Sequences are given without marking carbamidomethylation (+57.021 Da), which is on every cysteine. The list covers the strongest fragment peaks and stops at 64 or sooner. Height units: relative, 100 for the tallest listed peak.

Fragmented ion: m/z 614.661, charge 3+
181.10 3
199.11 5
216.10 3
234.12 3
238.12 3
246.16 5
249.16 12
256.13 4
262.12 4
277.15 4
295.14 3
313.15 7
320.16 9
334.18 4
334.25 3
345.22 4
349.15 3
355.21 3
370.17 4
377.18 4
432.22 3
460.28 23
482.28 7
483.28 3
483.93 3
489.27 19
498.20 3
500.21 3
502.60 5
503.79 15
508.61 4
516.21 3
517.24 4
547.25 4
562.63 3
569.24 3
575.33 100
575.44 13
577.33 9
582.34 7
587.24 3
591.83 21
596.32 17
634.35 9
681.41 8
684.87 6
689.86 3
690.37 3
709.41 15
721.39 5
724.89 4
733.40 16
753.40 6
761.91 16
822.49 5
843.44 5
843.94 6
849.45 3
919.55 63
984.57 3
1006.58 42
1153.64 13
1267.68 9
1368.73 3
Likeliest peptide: [Carbamyl]-LYGPTNFSPIINHVAR
Probability: 99%
Molecular formula: C84H128N24O23
Calculated monoisotopic mass: 1840.9584 Da
Cleavages seen: 14 of 15
Protein match: Copine-3 (CPNE3, O75131)
Position in protein: 391-406
Residues the ladder does not order: A15-R16
Annotated peaks:
ion	m/z
y2	246.16
y3	345.22
y4	482.28
y5	596.32
y6	709.41
y6 2+	355.21
y7	822.49
y8	919.55
y8 2+	460.28
y9	1006.58
y9 2+	503.79
y10	1153.64
y10 2+	577.33
y11	1267.68
y11 2+	634.35
y12	1368.73
y12 2+	684.87
y13 2+	733.40
y13 3+	489.27
y14 2+	761.91
y15 2+	843.44
y15 3+	562.63
b2	320.16
b3	377.18
y13-NH3 2+	724.89
y14-NH3 2+	753.40
int(PT-H2O)	181.10
int(PT)	199.11
int(TN)	216.10
int(NF-CO)	234.12
int(GPT-H2O)	238.12
int(GPT)	256.13
int(NF)	262.12
int(PTN-H2O)	295.14
int(PTN)	313.15
int(NFS)	349.15
int(GPTN)	370.17
int(PTNFS)	547.25
int(PIINH)	575.33
y15 2+ 13C	843.94

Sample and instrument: The sample was obtained from Homo sapiens. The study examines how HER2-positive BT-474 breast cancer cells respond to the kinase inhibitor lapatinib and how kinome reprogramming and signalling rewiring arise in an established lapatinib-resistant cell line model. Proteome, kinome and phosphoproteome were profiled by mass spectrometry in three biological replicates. BT-474 cell lysates digested; full proteome fractionated by hydrophilic strong anion exchange (24 fractions) and phosphopeptides enriched and fractionated (4 fractions); LC-MS/MS on a Q Exactive. Conditions of this sample: strain: BT-474; material: cultured breast cancer cells; extract: full proteome, hydrophilic strong anion exchange fractionation; fraction: 2. The proteins underwent trypsin digestion. Fragment ions were generated by HCD.